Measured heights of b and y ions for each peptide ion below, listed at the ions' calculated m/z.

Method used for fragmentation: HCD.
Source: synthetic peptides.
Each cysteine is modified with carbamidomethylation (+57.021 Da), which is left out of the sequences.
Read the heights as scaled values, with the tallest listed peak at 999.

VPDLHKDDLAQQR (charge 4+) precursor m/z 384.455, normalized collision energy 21
669.842/50 <y11²⁺>
615.357/20 <y5>
612.328/40 <y10²⁺>
555.786/30 <y9²⁺>
552.788/50 <b10²⁺>
517.269/50 <b9²⁺>
502.273/90 <y4>
487.257/20 <y8²⁺>
479.248/999 <y12³⁺>
460.727/50 <b8²⁺>
454.233/20 <b12³⁺>
446.897/20 <y11³⁺>
431.236/310 <y3>
408.555/20 <y10³⁺>
368.861/20 <b10³⁺>
345.182/10 <b9³⁺>
312.155/20 <b3>
307.487/20 <b8³⁺>
303.178/150 <y2>
251.640/20 <y4²⁺>
216.122/20 <y3²⁺>
175.119/30 <y1>

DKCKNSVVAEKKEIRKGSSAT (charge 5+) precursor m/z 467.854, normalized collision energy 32
832.398/20 <b7>
752.428/30 <y14²⁺>
733.330/20 <b6>
702.894/40 <y13²⁺>
667.375/20 <y12²⁺>
646.298/10 <b5>
602.854/20 <y11²⁺>
566.277/20 <b10²⁺>
563.988/20 <y16³⁺>
538.807/40 <y10²⁺>
532.255/60 <b4>
506.264/20 <b13³⁺>
501.954/40 <y14³⁺>
501.755/10 <b9²⁺>
474.759/10 <y9²⁺>
468.932/20 <y13³⁺>
466.237/30 <b8²⁺>
463.250/30 <b12³⁺>
416.703/90 <b7²⁺>
410.238/80 <y8²⁺>
404.160/60 <b3>
402.238/40 <y11³⁺>
367.169/70 <b6²⁺>
323.652/80 <b5²⁺>
266.631/20 <b4²⁺>
244.129/70 <b2>
191.103/50 <y2>
120.066/999 <y1>

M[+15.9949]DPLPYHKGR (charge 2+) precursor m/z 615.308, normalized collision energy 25
998.476/20 <b8>
967.547/150 <y8>
870.494/20 <y7>
870.381/30 <b7>
757.410/390 <y6>
660.358/10 <y5>
541.791/20 <y9²⁺>
497.294/30 <y4>
484.277/999 <y8²⁺>
473.206/110 <b4>
435.751/10 <y7²⁺>
379.209/100 <y6²⁺>
360.235/30 <y3>
360.122/50 <b3>
263.070/90 <b2>
232.140/40 <y2>
175.119/20 <y1>

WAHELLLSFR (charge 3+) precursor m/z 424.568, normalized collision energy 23
877.514/20 <y7>
863.477/20 <b7>
750.393/410 <b6>
748.472/20 <y6>
637.309/350 <b5>
635.388/150 <y5>
543.309/130 <y9²⁺>
524.225/70 <b4>
522.303/809 <y4>
507.790/30 <y8²⁺>
432.242/20 <b7²⁺>
409.219/999 <y3>
395.183/40 <b3>
375.700/80 <b6²⁺>
322.187/120 <y2>
319.158/80 <b5²⁺>
318.197/40 <y5²⁺>
261.655/160 <y4²⁺>
205.113/50 <y3²⁺>
175.119/40 <y1>

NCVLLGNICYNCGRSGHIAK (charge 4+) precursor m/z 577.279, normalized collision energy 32
1262.606/20 <y11>
1099.542/40 <y10>
985.500/30 <y9>
910.438/70 <y16²⁺>
884.466/40 <b8>
853.896/90 <y15²⁺>
825.385/30 <y14²⁺>
771.382/120 <b7>
768.364/140 <y13²⁺>
711.822/999 <y12²⁺>
657.339/80 <b6>
631.807/699 <y11²⁺>
600.317/130 <b5>
550.275/240 <y10²⁺>
493.253/40 <y9²⁺>
487.233/330 <b4>
474.884/40 <y12³⁺>
468.293/20 <y4>
413.238/20 <y8²⁺>
374.149/390 <b3>
331.234/80 <y3>
275.081/260 <b2>
218.150/180 <y2>
147.113/80 <y1>

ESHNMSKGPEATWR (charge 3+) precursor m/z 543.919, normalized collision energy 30
1031.527/53 <y9>
944.495/53 <y8>
871.373/53 <b8>
816.400/999 <y7>
814.351/53 <b7>
759.378/473 <y6>
707.338/131 <y12²⁺>
686.256/53 <b6>
662.326/473 <y5>
638.809/868 <y11²⁺>
599.224/53 <b5>
581.787/289 <y10²⁺>
533.283/605 <y4>
516.267/395 <y9²⁺>
472.751/184 <y8²⁺>
468.184/53 <b4>
462.246/316 <y3>
408.704/184 <y7²⁺>
380.193/657 <y6²⁺>
361.198/105 <y2>
354.141/158 <b3>
217.082/26 <b2>
175.119/289 <y1>

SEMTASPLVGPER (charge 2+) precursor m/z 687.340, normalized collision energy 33
1157.598/160 <y11>
1026.558/410 <y10>
925.510/490 <y9>
854.473/699 <y8>
767.441/999 <y7>
670.388/60 <y6>
607.239/20 <b6>
557.304/140 <y5>
520.207/40 <b5>
458.236/470 <y4>
449.170/80 <b4>
427.740/20 <y8²⁺>
401.214/60 <y3>
384.224/50 <y7²⁺>
348.122/130 <b3>
217.082/729 <b2>
175.119/130 <y1>

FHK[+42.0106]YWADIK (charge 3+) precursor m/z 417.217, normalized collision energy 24
990.447/20 <b7>
875.420/20 <b6>
804.383/90 <b5>
795.404/20 <y6>
632.340/350 <y5>
618.303/460 <b4>
551.788/50 <y8²⁺>
495.727/30 <b7²⁺>
483.258/20 <y7²⁺>
455.240/689 <b3>
446.261/999 <y4>
438.214/80 <b6²⁺>
402.695/330 <b5²⁺>
375.224/300 <y3>
316.674/40 <y5²⁺>
309.655/10 <b4²⁺>
285.135/300 <b2>
260.197/859 <y2>
228.124/10 <b3²⁺>
223.634/40 <y4²⁺>
147.113/290 <y1>

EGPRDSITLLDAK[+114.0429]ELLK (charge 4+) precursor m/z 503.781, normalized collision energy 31
1043.609/519 <y8>
969.500/70 <b9>
933.502/20 <b16²⁺>
930.525/769 <y7>
913.523/20 <y15²⁺>
856.416/110 <b8>
815.499/340 <y6>
755.368/150 <b7>
744.461/250 <y5>
642.284/190 <b6>
629.374/230 <y10²⁺>
578.850/210 <y9²⁺>
522.308/599 <y8²⁺>
502.324/280 <y4>
485.254/70 <b9²⁺>
465.766/160 <y7²⁺>
440.225/40 <b4>
428.712/50 <b8²⁺>
419.919/20 <y10³⁺>
408.253/120 <y6²⁺>
378.188/20 <b7²⁺>
373.281/140 <y3>
372.734/40 <y5²⁺>
321.646/20 <b6²⁺>
260.197/250 <y2>
187.144/999 <y3²⁺>
187.071/50 <b2>
147.113/420 <y1>

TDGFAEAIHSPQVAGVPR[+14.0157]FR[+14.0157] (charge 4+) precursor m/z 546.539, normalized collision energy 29
846.471/90 <y15²⁺>
781.949/180 <y14²⁺>
746.431/230 <y13²⁺>
694.701/330 <y19³⁺>
689.889/689 <y12²⁺>
656.359/999 <y18³⁺>
637.351/200 <y17³⁺>
621.359/629 <y11²⁺>
588.329/799 <y16³⁺>
577.843/500 <y10²⁺>
564.650/220 <y15³⁺>
521.635/210 <y14³⁺>
497.956/50 <y13³⁺>
460.262/200 <y12³⁺>
415.753/30 <y7²⁺>
274.103/210 <b3>
217.082/410 <b2>
189.135/40 <y1>

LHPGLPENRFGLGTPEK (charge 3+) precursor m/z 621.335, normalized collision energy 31
1344.691/40 <y12>
1118.595/10 <y10>
848.451/10 <y8>
806.428/999 <y15²⁺>
757.902/50 <y14²⁺>
729.391/20 <y13²⁺>
672.849/140 <y12²⁺>
559.801/30 <y10²⁺>
531.277/10 <y5>
373.208/130 <y3>
251.150/589 <b2>
147.113/40 <y1>

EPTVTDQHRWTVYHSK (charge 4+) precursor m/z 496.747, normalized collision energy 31
920.462/50 <y7>
828.916/60 <y13²⁺>
779.381/999 <y12²⁺>
734.383/80 <y6>
728.858/270 <y11²⁺>
671.344/240 <y10²⁺>
633.336/90 <y5>
613.292/20 <b15³⁺>
607.315/230 <y9²⁺>
586.629/120 <y14³⁺>
552.946/220 <y13³⁺>
538.785/110 <y8²⁺>
534.267/190 <y4>
519.923/929 <y12³⁺>
486.241/150 <y11³⁺>
447.899/80 <y10³⁺>
371.204/130 <y3>
234.145/210 <y2>
227.103/20 <b2>
147.113/120 <y1>

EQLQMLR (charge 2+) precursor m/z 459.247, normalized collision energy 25
788.445/20 <y6>
660.386/999 <y5>
547.302/899 <y4>
419.243/859 <y3>
371.193/20 <b3>
330.697/180 <y5²⁺>
288.203/340 <y2>
274.155/30 <y4²⁺>
258.108/210 <b2>
175.119/260 <y1>